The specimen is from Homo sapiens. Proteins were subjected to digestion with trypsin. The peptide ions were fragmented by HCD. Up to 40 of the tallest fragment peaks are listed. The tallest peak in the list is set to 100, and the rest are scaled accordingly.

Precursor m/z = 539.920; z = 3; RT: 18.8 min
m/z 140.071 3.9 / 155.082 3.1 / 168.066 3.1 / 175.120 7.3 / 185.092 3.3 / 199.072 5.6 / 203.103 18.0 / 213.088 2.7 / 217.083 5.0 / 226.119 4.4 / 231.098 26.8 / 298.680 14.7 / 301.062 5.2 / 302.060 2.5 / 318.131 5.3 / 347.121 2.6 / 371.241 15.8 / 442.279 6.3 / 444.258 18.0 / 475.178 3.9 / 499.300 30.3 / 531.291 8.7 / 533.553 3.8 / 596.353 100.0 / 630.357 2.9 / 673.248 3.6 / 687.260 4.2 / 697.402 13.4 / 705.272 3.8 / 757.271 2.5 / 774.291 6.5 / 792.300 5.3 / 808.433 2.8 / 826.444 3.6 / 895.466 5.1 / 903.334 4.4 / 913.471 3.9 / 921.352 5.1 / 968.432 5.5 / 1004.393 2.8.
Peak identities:
y1 +R	175.120
y3 +PV	371.241
y4 +A	442.279
y5 +G	499.300
y6 +P	596.353
y6++	298.680
y7 +T	697.402
y8 +E	826.444
y9 +S	913.471
b2 +TE	231.098
b3 +S	318.131
b7	705.272
b8 +S	792.300
b9 +E	921.352
y8-H2O	808.433
y9-H2O	895.466
b2-H2O	213.088
b7-H2O	687.260
b8-H2O	774.291
b9-H2O	903.334
a2	203.103
internal PG	155.082
internal ES-H2O	199.072
internal ES	217.083
internal PGA	226.119
internal SGSD	347.121
Suggested sequence: TESGSDQSETPGAPVR
Posterior probability: 99%
Other possibilities: none found
Mods: none
Monoisotopic mass: 1616.7278 Da
Matched intensity: 81%
From protein: Oxysterol-binding protein-related protein 5 (OSBPL5, Q9H0X9)
Residues: 323-338
Organism: Homo sapiens
Observed mass: 1616.738 Da
Order taken from the database: T1-E2, G4-Q7, P14-V15